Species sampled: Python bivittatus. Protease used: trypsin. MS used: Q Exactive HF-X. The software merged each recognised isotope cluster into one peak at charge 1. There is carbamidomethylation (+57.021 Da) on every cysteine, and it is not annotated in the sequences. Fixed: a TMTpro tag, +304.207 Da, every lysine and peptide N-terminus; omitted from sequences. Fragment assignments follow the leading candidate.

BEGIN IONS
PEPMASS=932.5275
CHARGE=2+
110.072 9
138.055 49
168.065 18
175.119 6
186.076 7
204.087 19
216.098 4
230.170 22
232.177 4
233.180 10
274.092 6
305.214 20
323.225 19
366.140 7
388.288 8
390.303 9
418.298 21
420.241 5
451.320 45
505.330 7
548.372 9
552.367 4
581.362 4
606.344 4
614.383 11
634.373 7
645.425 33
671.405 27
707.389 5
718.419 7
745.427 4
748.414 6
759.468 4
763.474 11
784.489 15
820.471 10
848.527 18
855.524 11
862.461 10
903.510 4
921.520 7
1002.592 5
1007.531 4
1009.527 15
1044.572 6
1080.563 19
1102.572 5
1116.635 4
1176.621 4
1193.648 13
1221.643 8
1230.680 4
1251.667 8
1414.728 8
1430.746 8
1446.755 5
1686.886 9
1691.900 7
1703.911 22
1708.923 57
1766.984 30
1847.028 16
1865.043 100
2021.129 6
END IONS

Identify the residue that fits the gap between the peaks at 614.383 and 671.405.
Gap 57.022: glycine (G), residue mass 57.021.

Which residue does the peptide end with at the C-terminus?
That is lysine (K).

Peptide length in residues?
The peptide is 11 residues long.

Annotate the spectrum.
cleaved tag at 305.214, a1 at 390.303, b1 at 418.298, y1 at 451.320, b2 at 505.330, y2 at 614.383, b3 at 634.373, y3 at 671.405, b4 at 748.414, y4 at 784.489, y5 at 855.524, b5 at 862.461, y6 at 1002.592, b6 at 1009.527, b7 at 1080.563, y7 at 1116.635, b8-NH3 at 1176.621, b8 at 1193.648, y8 at 1230.680, y10 at 1446.755

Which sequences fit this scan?
LSQ[+0.9840]NNFALGYK
Assignment confidence: confident, 99%
Runners-up: none

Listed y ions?
y1, y2, y3, y4, y5, y6, y7, y8 and y10.

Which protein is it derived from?
Non-selective voltage-gated ion channel VDAC3 (VDAC3, A0A9F5ILW8), residues 175 to 185.

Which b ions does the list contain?
b1, b2, b3, b4, b5, b6, b7 and b8.

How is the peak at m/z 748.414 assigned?
m/z 748.414 = b4; the first 4 residues (LSQN), charge 1+.